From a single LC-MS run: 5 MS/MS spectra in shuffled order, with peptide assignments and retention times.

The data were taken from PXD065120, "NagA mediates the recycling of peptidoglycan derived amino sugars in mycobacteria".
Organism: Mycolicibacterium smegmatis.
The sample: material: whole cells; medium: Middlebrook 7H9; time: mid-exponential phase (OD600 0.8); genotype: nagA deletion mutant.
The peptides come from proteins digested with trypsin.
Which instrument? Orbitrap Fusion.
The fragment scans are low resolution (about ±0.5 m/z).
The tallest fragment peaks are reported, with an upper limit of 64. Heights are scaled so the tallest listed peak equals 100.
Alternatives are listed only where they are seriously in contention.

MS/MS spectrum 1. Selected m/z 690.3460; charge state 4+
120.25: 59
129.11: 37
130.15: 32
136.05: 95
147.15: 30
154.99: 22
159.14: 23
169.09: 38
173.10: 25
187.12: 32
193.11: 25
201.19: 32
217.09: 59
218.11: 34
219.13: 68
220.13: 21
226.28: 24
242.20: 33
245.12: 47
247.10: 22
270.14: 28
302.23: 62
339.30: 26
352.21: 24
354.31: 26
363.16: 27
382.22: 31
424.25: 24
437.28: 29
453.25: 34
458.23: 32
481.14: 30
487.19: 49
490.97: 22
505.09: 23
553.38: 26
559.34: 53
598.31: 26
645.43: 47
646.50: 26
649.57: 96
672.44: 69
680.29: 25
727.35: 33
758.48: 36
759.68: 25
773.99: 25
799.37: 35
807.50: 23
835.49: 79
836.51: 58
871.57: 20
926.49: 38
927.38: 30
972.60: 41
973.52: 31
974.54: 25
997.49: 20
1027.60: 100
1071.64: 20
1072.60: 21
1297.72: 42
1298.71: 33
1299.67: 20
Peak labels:
m/z 458.23: y4
m/z 559.34: y5
m/z 672.44: y6
m/z 835.49: y7
m/z 972.60: y8
m/z 1071.64: y9
m/z 1297.72: y11
m/z 247.10: b2
m/z 598.31: b5
m/z 727.35: b6
m/z 926.49: b8
m/z 997.49: b9
m/z 354.31: y3-NH3
m/z 219.13: a2
m/z 649.57: y11^2+ or b12^2+
m/z 120.25: F immonium
m/z 136.05: Y immonium
m/z 973.52: y8 isotope
m/z 1298.71: y11 isotope
Proposed sequence: FVVDHEAQAPFGYPEVHYLTSPVR
Posterior probability: 99%
Eluted at 75.7 min

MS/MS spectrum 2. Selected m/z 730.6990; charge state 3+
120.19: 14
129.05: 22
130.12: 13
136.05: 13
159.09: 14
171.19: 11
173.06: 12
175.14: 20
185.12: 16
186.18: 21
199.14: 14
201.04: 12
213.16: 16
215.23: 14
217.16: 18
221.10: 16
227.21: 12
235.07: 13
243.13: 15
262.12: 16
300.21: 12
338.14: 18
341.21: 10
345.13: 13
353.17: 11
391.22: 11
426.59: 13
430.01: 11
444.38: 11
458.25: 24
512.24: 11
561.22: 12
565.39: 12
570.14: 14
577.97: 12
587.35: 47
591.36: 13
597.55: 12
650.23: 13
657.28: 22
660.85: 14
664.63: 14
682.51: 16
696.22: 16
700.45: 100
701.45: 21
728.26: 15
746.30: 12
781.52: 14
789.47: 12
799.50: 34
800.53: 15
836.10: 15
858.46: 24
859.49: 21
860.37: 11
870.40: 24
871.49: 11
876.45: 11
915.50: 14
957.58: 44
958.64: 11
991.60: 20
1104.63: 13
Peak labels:
m/z 345.13: y3
m/z 458.25: y4
m/z 587.35: y5
m/z 700.45: y6
m/z 799.50: y7
m/z 870.40: y8
m/z 957.58: y9
m/z 1104.63: y10
m/z 836.10: y15^2+
m/z 262.12: b2
m/z 391.22: b3
m/z 657.28: b5
m/z 728.26: b6
m/z 660.85: b11^2+
m/z 696.22: b12^2+
m/z 746.30: b13^2+
m/z 781.52: y7-H2O
m/z 701.45: y6 isotope
m/z 800.53: y7 isotope
m/z 871.49: y8 isotope
m/z 958.64: y9 isotope
Proposed sequence: FNEEHADKDFSAVIELLRG
Posterior probability: 99%
Eluted at 92.8 min

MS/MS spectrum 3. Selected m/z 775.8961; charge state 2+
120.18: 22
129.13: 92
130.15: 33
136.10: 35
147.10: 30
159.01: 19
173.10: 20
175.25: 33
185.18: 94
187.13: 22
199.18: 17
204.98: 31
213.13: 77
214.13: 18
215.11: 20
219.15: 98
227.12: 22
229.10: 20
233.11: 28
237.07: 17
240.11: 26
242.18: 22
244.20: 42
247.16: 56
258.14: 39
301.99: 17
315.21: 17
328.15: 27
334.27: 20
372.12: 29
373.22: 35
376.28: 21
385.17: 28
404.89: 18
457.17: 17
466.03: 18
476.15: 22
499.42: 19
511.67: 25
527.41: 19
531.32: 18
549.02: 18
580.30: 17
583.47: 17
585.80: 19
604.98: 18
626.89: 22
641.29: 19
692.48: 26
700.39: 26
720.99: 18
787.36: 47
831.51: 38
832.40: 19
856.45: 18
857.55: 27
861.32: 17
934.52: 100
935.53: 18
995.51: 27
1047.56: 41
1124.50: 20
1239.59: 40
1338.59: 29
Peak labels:
m/z 147.10: y1
m/z 244.20: y2
m/z 372.12: y3
m/z 700.39: y6
m/z 787.36: y7
m/z 934.52: y8
m/z 1047.56: y9
m/z 247.16: b2
m/z 376.28: b3
m/z 129.13: y1-H2O
m/z 227.12: y2-NH3
m/z 229.10: b2-H2O
m/z 219.15: a2
m/z 935.53: y8 isotope
Proposed sequence: FVEQIFSAEQQPK
Posterior probability: 99%
Eluted at 61.4 min

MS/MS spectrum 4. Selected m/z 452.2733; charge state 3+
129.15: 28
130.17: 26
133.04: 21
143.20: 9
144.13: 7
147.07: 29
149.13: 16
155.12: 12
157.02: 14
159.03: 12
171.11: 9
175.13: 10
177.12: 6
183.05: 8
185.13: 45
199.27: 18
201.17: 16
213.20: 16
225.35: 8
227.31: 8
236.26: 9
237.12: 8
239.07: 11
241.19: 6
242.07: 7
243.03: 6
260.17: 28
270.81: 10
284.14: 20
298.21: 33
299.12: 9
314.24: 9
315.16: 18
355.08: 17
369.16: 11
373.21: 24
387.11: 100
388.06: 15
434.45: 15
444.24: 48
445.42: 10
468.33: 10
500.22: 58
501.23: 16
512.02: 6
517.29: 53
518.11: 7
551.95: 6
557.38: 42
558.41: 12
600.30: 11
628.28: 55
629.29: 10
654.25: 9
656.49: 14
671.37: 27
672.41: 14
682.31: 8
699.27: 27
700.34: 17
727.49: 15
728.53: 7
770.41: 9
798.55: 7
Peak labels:
m/z 147.07: y1
m/z 260.17: y2
m/z 373.21: y3
m/z 444.24: y4
m/z 557.38: y5
m/z 656.49: y6
m/z 727.49: y7
m/z 387.11: b3
m/z 500.22: b4
m/z 628.28: b5
m/z 699.27: b6
m/z 798.55: b7
m/z 369.16: b3-H2O
m/z 129.15: a1 or y1-H2O
m/z 600.30: a5 or y11^2+
m/z 388.06: b3 isotope
m/z 445.42: y4 isotope
m/z 501.23: b4 isotope
m/z 558.41: y5 isotope
m/z 629.29: b5 isotope
m/z 728.53: y7 isotope
Proposed sequence: RDDLQAVIALLK
Posterior probability: 99%
Eluted at 93.5 min

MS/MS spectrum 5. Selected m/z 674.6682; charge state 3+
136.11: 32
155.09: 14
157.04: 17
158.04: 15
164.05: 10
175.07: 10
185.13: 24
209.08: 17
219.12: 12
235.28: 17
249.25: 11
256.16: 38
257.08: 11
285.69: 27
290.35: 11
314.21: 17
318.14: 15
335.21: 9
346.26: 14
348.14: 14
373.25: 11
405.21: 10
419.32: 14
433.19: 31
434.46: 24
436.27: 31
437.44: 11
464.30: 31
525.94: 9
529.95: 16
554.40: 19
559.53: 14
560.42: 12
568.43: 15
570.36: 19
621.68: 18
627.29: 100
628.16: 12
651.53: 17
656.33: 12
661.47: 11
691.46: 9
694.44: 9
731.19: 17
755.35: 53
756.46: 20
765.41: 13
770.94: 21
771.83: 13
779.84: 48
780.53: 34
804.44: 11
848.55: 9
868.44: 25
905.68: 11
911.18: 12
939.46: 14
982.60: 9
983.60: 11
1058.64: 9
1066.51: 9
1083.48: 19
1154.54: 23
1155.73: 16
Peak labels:
m/z 175.07: y1
m/z 346.26: y3
m/z 433.19: y4
m/z 570.36: y5
m/z 285.69: y5^2+
m/z 627.29: y6
m/z 314.21: y6^2+
m/z 755.35: y7
m/z 982.60: y9
m/z 1083.48: y10
m/z 731.19: y14^2+
m/z 779.84: y15^2+
m/z 848.55: y16^2+
m/z 185.13: b2
m/z 256.16: b3
m/z 464.30: b5
m/z 939.46: b10
m/z 1066.51: y10-NH3
m/z 436.27: a5
m/z 157.04: a2 or y1-H2O
m/z 868.44: y8 or b9
m/z 1154.54: y11 or b12
m/z 136.11: Y immonium
m/z 628.16: y6 isotope
m/z 756.46: y7 isotope
Proposed sequence: ALAAHPGYSATNLQGHSGNR
Posterior probability: 99%
Eluted at 25.1 min